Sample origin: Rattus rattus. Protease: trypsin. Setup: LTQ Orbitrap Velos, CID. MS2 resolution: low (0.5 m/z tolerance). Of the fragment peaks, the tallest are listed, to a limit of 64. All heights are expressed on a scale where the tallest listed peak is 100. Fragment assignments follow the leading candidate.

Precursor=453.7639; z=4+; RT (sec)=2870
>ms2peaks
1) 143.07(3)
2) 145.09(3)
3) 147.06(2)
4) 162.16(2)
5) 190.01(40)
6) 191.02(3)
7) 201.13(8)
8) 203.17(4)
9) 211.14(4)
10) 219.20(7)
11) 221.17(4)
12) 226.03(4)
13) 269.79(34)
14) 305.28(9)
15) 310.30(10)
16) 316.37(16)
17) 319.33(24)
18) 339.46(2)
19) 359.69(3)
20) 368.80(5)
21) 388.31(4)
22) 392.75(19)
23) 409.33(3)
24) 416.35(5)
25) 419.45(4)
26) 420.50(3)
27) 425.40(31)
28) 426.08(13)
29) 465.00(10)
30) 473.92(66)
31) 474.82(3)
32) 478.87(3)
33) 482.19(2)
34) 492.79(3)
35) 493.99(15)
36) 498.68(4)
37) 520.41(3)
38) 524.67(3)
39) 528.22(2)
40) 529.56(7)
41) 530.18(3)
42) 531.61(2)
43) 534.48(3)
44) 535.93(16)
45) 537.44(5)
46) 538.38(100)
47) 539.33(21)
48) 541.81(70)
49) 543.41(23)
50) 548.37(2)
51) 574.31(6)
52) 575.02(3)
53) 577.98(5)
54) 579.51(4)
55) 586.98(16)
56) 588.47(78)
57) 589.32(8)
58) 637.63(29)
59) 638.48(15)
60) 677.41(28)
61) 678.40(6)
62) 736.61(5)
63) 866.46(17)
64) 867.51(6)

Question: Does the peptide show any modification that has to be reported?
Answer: Yes. Present: acetylation on the N-terminus, oxidation on M1, an iTRAQ 8-plex tag on K4 and an iTRAQ 8-plex tag on K10.

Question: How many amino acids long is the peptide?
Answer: It has 10 residues.

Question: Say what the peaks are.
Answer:
- 538.38: y2+ +SK[iTRAQ8plex]
- 269.79: y2++
- 736.61: y4+ +VV
- 425.40: y5++ +L
- 473.92: y6++ +P
- 541.81: y9+++ +EDK[iTRAQ8plex]
- 190.01: b1+ +[Acetyl]-M[Oxidation]
- 866.46: b4+ +EDK[iTRAQ8plex]
- 588.47: b7++ +PLV
- 520.41: y2-H2O+
- 465.00: y6-H2O++
- 162.16: a1+
- 319.33: y3++ or b2+
- 637.63: y3+ or b8++
- 539.33: y2+ isotope
- 867.51: b4+ isotope

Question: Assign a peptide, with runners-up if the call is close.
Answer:
- [Acetyl]-M[Oxidation]EDK[iTRAQ8plex]PLVVSK[iTRAQ8plex], 99%

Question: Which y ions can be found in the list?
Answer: y2, y4, y5, y6 and y9.

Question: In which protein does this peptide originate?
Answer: RCG42703, isoform CRA_a (Psmg3, A6K1T8, Rattus norvegicus), residues 1 to 10.

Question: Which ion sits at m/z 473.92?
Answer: m/z 473.92 is labelled y6++, which refers to the last 6 residues (PLVVSK), charge 2+.